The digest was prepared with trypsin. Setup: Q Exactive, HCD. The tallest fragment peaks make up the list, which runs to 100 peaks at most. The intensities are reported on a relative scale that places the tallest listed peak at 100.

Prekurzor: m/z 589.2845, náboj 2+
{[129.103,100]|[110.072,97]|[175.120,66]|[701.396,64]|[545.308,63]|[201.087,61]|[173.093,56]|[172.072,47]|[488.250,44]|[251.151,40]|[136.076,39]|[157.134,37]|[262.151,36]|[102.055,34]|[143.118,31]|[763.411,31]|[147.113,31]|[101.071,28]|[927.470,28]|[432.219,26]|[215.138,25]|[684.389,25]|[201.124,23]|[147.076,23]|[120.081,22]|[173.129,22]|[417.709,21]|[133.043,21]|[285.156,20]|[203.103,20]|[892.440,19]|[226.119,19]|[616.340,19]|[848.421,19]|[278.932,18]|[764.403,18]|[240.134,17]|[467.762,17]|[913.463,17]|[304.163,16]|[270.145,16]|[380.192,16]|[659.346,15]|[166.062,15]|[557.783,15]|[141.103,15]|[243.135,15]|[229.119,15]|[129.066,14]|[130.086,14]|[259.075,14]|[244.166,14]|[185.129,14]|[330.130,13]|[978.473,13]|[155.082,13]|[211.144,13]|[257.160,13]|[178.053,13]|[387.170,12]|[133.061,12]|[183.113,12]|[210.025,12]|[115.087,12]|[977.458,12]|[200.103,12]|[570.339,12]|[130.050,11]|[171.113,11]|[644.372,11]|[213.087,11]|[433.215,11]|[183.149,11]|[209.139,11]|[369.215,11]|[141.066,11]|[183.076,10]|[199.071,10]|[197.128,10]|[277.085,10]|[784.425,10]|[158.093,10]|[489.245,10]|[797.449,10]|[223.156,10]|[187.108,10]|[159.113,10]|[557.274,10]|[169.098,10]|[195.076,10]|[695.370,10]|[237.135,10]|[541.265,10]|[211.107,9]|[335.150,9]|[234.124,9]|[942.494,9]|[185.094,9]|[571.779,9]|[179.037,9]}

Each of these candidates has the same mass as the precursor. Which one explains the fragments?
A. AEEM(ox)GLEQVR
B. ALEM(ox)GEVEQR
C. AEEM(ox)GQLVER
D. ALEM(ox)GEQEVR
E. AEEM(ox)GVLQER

E. Matched b and y ions per candidate: 8 for A, 3 for B, 9 for C, 2 for D and 11 for E.

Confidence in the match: confident, 99%
Explained peaks: [(175.120, "y1"), (701.396, "y6"), (545.308, "y4"), (201.087, "b2"), (173.093, "a2"), (102.055, "Imm-E"), (101.071, "Imm-Q"), (432.219, "y3"), (848.421, "y7"), (304.163, "y2"), (330.130, "b3"), (977.458, "y8"), (644.372, "y5"), (183.076, "b2-H2O"), (158.093, "y1-NH3"), (489.245, "y8^2+")]